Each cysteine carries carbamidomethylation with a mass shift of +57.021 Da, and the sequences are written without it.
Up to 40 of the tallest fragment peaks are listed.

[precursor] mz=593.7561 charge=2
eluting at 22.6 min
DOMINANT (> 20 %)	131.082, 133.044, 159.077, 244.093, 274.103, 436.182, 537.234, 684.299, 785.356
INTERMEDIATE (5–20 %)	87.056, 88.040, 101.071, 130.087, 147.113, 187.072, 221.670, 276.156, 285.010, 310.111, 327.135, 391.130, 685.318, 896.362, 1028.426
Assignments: 147.113 y1 +K; 276.156 y2 +E; 436.182 y3 +C; 537.234 y4 +T; 684.299 y5 +F; 785.356 y6 +T; 1028.426 y8 +DQ; 159.077 b2 +SA; 274.103 b3 +D; 130.087 y1-NH3; 131.082 a2; 187.072 int AD; 244.093 int DQ; 391.130 int TCE; 88.040 D immonium; 101.071 Q immonium; 133.044 C(cam) immonium
Proposed peptide: SADQTFTCEK
How sure: confident, 99%
Runners-up: none
PTMs: only the fixed ones
Molecular formula: C48H75N13O20S
Theoretical neutral mass: 1185.4972 Da
Intensity explained: 86%
Bond coverage: 8 of 9
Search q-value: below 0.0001
Taxon: Streptococcus pneumoniae
Observed mass: 1185.498 Da
Residues the ladder does not order: S1-A2

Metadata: Taxonomy: Streptococcus pneumoniae TIGR4. The sample was digested using trypsin. MS/MS acquired on Q Exactive HF.